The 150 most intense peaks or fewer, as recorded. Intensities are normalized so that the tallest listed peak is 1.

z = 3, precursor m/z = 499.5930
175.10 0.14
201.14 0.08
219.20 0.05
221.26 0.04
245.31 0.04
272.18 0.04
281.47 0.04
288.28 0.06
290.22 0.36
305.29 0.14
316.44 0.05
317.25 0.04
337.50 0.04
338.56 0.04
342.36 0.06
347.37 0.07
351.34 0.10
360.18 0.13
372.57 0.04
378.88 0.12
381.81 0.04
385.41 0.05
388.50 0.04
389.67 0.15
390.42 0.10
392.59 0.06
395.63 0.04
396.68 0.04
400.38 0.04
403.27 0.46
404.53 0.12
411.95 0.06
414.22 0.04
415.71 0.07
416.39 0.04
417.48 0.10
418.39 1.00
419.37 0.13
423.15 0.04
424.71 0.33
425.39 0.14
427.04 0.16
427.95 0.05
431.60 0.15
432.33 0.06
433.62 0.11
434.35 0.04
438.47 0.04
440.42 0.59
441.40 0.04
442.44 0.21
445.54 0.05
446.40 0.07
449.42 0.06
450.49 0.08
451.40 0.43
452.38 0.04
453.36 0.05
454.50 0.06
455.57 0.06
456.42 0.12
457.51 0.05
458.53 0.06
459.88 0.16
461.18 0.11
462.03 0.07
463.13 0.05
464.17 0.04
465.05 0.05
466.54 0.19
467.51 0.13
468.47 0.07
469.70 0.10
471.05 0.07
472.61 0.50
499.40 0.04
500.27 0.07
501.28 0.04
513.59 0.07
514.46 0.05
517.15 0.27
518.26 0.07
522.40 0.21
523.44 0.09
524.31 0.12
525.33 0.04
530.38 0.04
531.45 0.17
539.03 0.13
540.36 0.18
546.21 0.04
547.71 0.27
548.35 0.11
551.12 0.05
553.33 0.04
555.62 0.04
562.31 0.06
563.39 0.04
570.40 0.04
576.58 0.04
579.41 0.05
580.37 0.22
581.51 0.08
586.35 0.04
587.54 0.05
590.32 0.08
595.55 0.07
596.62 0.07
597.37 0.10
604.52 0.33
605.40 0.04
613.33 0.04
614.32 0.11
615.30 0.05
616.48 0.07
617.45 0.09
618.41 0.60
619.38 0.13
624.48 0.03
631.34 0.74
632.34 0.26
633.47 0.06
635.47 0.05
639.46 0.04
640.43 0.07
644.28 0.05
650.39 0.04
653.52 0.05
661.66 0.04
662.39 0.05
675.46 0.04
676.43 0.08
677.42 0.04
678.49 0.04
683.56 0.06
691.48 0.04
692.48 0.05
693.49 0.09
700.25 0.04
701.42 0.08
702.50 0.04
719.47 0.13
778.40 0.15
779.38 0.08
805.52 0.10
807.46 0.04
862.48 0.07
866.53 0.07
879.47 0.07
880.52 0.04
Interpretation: (+304.21)-LAETM(+15.99)NNIDR 0.99
Elemental formula: C54[13C]7H105N18[15N]O22S
Calculated monoisotopic mass: 1495.7607 Da
Matched intensity: 38%
Backbone bonds with an ion: 7 of 9
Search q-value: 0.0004
Source protein: Formin-binding protein 1-like (Fnbp1l, Q2HWF0)
Residues: 451-460
Precursor neutral mass: 1495.757 Da
Stretches of unproven order: A2-E3
Peak identities: b1 at 418.39; y5 at 631.34; b3 at 618.41; y7 2+ at 440.42; y3 at 403.27; y2 at 290.22; b5-H2O 2+ at 424.71; b8 2+ at 604.52; y5 13C at 632.34; y9 2+ at 540.36; y6 at 778.40; y6 2+ at 389.67; y1 at 175.10; b3 13C at 619.38; b1 13C at 419.37; b4 at 719.47; b4-H2O at 701.42; y6 13C at 779.38; a3 at 590.32; b5 at 866.53; y7 at 879.47; y7 13C at 880.52; b4-H2O 13C at 702.50

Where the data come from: The sample derives from Rattus rattus. Recorded for this sample: material: INS-1E insulinoma cells; strain: INS-1E. enzyme=trypsin. Acquired on LTQ Orbitrap Velos with CID. MS2 resolution: low (0.5 m/z tolerance).